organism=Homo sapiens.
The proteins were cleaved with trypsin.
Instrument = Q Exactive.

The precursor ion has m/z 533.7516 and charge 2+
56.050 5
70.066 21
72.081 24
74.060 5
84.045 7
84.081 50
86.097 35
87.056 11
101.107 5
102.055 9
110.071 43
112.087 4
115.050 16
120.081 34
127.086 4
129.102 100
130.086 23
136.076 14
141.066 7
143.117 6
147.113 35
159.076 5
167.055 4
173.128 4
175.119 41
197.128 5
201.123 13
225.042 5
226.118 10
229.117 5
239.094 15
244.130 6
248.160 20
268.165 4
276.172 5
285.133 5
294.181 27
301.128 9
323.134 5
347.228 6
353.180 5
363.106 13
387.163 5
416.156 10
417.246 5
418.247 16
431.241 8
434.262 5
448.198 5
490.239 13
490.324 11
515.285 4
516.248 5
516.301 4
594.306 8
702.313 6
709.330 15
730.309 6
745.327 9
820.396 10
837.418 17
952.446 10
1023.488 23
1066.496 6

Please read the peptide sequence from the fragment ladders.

The precursor, m/z 533.7516 with charge state 2+, has neutral mass 1065.489 Da.

Take water plus a proton (19.018) as the start and read the y series from the C-terminus:
y1 147.113: +128.095 = K
y2 294.181: +147.068 = F
y3 431.241: +137.060 = H
y4 594.306: +163.065 = Y
y5 709.330: +115.024 = D
y6 837.418: +128.088 = K
y7 952.446: +115.028 = D
The last y ion falls 114.05 short of MH+, which corresponds to a gap consistent with N, or G + G

From these steps alone: {114.05}DKDYHFK.

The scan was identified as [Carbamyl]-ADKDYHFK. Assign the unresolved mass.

114.05 Da is [Carbamyl]-A, whose residues add up to 114.043.
Peptide mass: 1065.488 Da (calculated).

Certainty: probable, 85%
Annotation:
84.081  imm K-NH3
87.056  a1+
101.107  imm K
110.071  imm H
115.050  b1+
120.081  imm F
129.102  y1-H2O+
130.086  y1-NH3+
136.076  imm Y
147.113  y1+
276.172  y2-H2O+
294.181  y2+
387.163  b6++
416.156  internal DYH
431.241  y3+
448.198  internal YHF
594.306  y4+
709.330  y5+
820.396  y6-NH3+
837.418  y6+
952.446  y7+
1066.496  parent+